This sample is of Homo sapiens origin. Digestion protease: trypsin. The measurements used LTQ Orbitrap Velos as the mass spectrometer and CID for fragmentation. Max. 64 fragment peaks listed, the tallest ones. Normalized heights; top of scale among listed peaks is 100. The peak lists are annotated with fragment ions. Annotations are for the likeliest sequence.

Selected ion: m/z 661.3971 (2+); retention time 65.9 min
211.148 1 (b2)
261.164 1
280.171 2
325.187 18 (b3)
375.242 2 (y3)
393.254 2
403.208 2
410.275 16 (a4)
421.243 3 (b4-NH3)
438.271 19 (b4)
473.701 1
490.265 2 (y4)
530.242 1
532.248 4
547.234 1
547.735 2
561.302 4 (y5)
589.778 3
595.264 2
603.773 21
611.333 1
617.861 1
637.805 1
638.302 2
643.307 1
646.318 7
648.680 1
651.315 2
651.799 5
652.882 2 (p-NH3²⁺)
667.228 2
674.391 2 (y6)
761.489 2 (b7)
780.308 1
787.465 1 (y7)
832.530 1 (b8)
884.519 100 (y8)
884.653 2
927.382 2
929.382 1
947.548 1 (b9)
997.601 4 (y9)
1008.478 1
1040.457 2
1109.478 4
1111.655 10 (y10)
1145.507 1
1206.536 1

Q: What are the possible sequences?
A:
1. PLNIPLLADVTR (99%)

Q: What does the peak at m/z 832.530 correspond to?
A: m/z 832.530 is b8: the first 8 residues (PLNIPLLA), charge 1+.

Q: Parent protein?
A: Peroxiredoxin-2 (PRDX2, P32119), residues 98 to 109.